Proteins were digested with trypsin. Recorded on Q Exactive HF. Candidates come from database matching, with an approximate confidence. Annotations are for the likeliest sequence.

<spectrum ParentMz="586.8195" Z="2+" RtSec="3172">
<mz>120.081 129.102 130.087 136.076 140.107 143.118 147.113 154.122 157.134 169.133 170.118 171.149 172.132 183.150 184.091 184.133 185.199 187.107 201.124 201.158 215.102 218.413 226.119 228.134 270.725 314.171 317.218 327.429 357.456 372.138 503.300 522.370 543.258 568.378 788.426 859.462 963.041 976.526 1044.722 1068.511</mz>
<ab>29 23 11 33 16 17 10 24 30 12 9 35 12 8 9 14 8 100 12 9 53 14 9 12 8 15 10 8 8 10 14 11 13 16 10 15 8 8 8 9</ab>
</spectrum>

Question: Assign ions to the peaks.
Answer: {"y1 +K": 147.113, "y3 +AV": 317.218, "y4 +W": 503.300, "y7 +GVE": 788.426, "y8 +A": 859.462, "b2 +DV": 215.102, "b3 +V": 314.171, "y1-H2O": 129.102, "y1-NH3": 130.087, "a2": 187.107, "int. VAG": 228.134}

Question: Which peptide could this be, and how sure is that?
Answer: DVVAGVEWAVK
ID confidence: 0.99

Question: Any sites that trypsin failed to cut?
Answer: Zero.